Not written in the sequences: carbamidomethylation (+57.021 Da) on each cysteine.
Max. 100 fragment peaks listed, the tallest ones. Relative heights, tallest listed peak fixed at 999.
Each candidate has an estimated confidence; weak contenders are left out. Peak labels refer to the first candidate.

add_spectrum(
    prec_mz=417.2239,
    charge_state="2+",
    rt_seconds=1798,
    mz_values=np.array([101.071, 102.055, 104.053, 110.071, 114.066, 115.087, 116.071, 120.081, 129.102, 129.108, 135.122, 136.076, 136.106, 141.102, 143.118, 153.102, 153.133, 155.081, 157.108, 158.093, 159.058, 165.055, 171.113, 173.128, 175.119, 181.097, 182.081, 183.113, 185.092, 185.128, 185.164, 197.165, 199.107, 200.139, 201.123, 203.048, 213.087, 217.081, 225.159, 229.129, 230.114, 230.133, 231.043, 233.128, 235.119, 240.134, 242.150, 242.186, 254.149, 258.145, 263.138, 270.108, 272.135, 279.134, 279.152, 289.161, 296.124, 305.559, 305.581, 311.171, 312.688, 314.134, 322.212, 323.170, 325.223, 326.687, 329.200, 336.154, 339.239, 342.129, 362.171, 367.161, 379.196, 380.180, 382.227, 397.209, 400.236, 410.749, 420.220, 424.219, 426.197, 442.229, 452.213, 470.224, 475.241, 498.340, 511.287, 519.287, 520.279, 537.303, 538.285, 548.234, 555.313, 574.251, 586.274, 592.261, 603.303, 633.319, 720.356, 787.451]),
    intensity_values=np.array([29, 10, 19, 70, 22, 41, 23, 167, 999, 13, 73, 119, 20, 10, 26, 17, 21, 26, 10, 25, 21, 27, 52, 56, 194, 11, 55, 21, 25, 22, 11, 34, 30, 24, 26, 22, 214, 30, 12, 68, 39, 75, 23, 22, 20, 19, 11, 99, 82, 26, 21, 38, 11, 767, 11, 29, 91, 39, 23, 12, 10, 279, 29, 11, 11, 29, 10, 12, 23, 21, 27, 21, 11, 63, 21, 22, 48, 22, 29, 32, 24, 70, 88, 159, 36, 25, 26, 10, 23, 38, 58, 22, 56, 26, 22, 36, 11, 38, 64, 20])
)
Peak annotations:
m/z 182.081: y1
m/z 279.134: y2
m/z 380.180: y3
m/z 592.261: y5
m/z 720.356: y6
m/z 242.186: b2
m/z 339.239: b3
m/z 555.313: b5
m/z 326.687: b6^2
m/z 362.171: y3-18
m/z 574.251: y5-18
m/z 225.159: b2-17
m/z 322.212: b3-17
m/z 537.303: b5-18
m/z 538.285: b5-17
m/z 296.124: internal-PDT-18
m/z 314.134: internal-PDT
m/z 442.229: internal-KPDT
m/z 136.076: imm(Y)
Best match: LKPDTPY (very high, 98%)
PTMs: none; Chemical formula: C39H60N8O12; Calculated monoisotopic mass: 832.4331 Da; Share of listed intensity explained: 34%; Backbone bonds with an ion: 6 of 6; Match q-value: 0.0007; Protein match: Collagen alpha-1(XII) chain (Col12a1, Q60847); Taxon: Mus musculus; Stretches of unproven order: none

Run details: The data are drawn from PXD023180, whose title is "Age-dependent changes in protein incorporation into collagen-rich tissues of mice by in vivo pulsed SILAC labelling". Sample from Mus musculus. Male mice were fed a heavy-lysine SILAC diet for 3-week pulses at different ages (weaning to 7 weeks, with or without a 3-week light chase; 12–15 weeks; 42–45 weeks). The study measured new protein incorporation into cartilage, bone, skin and plasma to follow proteome turnover during skeletal growth and ageing. The sample: treatment: pulsed SILAC heavy lysine diet. The sample was digested using trypsin. Spectra were acquired by HCD fragmentation.